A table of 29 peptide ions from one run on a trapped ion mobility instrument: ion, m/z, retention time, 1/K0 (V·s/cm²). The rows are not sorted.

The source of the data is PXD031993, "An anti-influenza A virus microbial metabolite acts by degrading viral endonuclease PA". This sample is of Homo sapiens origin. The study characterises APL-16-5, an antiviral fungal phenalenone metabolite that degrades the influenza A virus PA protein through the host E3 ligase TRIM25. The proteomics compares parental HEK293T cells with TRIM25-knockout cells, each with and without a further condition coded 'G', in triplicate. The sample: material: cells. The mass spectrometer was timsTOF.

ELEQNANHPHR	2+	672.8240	6.5	0.964
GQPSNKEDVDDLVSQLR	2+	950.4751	44.4	1.132
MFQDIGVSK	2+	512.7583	31.7	0.845
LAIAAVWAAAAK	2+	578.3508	65.5	0.945
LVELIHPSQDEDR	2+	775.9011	30.5	1.062
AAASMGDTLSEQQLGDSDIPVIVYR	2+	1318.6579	69.8	1.343
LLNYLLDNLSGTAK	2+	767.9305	70.2	1.057
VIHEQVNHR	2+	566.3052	6.5	0.919
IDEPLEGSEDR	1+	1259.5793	20.1	1.264
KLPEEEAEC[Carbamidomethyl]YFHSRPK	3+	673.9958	26.5	0.908
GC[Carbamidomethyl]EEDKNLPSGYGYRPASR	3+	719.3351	18.5	0.966
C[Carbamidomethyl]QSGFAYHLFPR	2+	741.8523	45.8	1.069
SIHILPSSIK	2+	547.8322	35.2	0.925
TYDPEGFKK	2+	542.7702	12.4	0.876
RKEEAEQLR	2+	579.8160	6.6	0.897
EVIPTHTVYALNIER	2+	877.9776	47.9	1.122
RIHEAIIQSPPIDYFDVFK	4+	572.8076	71.6	0.910
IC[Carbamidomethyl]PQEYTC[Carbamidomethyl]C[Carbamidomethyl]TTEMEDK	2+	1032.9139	31.3	1.154
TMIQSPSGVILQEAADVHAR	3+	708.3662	56.2	0.972
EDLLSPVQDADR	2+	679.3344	40.5	0.971
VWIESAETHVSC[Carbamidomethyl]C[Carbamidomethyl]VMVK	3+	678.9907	45.7	0.945
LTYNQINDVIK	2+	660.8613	45.3	0.994
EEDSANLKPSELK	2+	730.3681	16.8	1.014
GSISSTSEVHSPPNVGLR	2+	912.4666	27.4	1.208
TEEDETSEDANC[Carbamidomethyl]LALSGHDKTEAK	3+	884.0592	18.4	0.983
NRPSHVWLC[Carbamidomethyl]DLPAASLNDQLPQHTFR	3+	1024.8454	56.1	1.094
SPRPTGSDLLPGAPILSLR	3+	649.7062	65.0	0.852
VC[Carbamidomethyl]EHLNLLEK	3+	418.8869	29.2	0.782
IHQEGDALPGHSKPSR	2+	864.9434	7.1	1.104